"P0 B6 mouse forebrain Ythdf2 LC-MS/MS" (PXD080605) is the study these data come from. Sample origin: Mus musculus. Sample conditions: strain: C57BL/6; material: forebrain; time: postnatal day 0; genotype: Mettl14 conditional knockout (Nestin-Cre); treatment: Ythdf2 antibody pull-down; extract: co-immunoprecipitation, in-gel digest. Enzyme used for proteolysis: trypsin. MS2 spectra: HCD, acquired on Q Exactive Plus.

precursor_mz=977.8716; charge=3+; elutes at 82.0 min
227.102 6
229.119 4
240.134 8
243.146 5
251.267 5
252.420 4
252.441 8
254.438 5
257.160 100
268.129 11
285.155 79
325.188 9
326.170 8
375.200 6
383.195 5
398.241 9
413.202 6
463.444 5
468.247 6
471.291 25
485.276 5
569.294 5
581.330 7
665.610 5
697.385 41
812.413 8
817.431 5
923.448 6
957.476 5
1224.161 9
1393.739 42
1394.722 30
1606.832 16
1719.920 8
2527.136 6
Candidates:
1. [Carbamidomethyl]-NLISPDLGVVFLNVPENLKDPEPNIK - speculative
Precursor neutral mass: 2930.593 Da
Marked peaks: 227.102: internal PE, 229.119: internal DL, 257.160: a2, 268.129: b2-NH3, 285.155: b2, 325.188: internal PNI, 326.170: internal PDL, 375.200: internal FLN, 383.195: internal PDLG, 398.241: b3, 413.202: internal ISPD, 468.247: b4-NH3, 471.291: y4, 485.276: b4, 581.330: internal PDLGVV, 697.385: y6, 812.413: y7, 1224.161: y22²⁺, 1393.739: y12, 1606.832: y14, 1719.920: y15